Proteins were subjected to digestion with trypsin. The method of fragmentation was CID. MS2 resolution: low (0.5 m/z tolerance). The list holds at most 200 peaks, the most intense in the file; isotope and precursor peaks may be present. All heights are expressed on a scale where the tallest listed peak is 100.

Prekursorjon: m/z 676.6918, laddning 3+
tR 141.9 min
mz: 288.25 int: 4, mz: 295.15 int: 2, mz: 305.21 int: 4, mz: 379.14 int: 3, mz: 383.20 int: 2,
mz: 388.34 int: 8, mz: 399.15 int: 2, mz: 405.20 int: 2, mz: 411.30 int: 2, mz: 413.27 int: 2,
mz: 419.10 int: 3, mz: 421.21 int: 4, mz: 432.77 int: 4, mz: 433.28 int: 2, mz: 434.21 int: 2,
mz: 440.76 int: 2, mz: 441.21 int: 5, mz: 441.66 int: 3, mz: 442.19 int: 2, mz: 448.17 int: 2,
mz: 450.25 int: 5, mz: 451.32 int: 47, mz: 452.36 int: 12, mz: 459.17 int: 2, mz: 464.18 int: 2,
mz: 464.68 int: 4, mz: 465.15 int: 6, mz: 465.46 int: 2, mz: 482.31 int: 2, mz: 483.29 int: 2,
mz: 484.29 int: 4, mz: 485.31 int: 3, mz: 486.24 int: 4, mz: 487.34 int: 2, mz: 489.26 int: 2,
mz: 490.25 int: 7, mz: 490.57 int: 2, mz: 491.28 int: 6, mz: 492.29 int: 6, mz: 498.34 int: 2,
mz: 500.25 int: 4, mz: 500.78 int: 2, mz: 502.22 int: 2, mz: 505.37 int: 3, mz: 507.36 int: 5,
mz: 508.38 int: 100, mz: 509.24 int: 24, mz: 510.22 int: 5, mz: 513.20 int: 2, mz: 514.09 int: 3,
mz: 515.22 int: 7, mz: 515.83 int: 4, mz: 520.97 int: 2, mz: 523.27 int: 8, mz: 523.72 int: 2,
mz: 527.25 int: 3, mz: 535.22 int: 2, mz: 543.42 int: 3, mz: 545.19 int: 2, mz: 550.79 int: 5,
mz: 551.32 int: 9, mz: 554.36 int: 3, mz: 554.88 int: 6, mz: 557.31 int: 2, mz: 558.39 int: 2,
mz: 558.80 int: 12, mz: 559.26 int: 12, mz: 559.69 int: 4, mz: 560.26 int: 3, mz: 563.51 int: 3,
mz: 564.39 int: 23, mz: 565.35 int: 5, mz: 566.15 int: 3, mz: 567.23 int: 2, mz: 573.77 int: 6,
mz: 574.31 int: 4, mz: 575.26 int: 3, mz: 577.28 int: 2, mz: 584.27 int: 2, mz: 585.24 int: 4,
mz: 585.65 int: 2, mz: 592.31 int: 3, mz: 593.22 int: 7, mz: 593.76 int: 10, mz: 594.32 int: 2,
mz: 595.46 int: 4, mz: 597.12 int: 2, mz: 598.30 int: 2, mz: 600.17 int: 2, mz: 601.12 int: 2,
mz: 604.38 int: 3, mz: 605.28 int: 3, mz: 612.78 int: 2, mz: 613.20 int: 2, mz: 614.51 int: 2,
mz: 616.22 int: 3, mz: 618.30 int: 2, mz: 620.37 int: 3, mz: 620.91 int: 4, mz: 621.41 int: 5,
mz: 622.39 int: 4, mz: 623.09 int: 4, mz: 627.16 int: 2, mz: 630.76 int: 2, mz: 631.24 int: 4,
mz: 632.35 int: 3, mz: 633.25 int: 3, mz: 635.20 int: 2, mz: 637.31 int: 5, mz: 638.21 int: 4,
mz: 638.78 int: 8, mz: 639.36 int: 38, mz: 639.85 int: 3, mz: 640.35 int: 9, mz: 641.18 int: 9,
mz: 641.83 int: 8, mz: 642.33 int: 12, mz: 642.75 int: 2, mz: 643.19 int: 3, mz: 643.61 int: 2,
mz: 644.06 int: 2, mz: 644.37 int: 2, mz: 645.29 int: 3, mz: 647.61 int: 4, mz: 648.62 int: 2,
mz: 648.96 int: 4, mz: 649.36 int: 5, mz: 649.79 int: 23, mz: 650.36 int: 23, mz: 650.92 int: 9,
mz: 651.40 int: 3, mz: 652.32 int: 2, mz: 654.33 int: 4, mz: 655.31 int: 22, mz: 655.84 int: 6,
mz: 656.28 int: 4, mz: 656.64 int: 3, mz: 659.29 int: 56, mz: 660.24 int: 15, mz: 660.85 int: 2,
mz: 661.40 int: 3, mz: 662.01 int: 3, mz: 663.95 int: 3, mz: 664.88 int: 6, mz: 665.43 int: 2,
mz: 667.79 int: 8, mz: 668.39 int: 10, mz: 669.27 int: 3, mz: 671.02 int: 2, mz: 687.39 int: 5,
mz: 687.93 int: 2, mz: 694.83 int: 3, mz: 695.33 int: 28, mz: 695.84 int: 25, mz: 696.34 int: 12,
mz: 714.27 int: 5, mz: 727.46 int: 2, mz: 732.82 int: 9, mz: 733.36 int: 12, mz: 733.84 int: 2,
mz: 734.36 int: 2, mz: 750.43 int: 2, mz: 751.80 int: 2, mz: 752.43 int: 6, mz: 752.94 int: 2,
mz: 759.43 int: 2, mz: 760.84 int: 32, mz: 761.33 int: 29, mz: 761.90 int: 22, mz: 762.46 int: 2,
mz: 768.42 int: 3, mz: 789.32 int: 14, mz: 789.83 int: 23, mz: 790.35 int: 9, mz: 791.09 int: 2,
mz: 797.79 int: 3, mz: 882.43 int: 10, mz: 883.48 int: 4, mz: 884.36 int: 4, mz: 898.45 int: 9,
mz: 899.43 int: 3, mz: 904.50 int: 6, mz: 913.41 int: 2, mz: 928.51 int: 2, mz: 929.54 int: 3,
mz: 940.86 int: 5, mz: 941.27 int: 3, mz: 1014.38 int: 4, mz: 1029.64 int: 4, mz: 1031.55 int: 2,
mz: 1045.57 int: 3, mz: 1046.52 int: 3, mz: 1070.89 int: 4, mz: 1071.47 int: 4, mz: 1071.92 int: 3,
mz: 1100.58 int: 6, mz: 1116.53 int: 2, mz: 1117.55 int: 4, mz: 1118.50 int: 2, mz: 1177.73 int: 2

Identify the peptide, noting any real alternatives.
[TMTpro]-M[Oxidation]VM[Oxidation]TVFAC[Carbamidomethyl]LMGK[TMTpro]
How sure: 95%

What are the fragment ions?
451.32 y1; 508.38 y2; 509.24 y2 isotope; 523.27 b6 2+ or a2; 551.32 b2; 558.80 b7 2+; 638.78 b8 2+; 639.36 y3; 695.33 b9 2+; 760.84 b10 2+; 789.83 b11 2+; 898.45 b5; 899.43 b5 isotope; 1045.57 b6; 1046.52 b6 isotope

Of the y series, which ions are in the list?
y1, y2 and y3.

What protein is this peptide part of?
Plastin-1 (PLS1, Q14651), residues 612 to 623 (not unique: other genes encoding it, 1).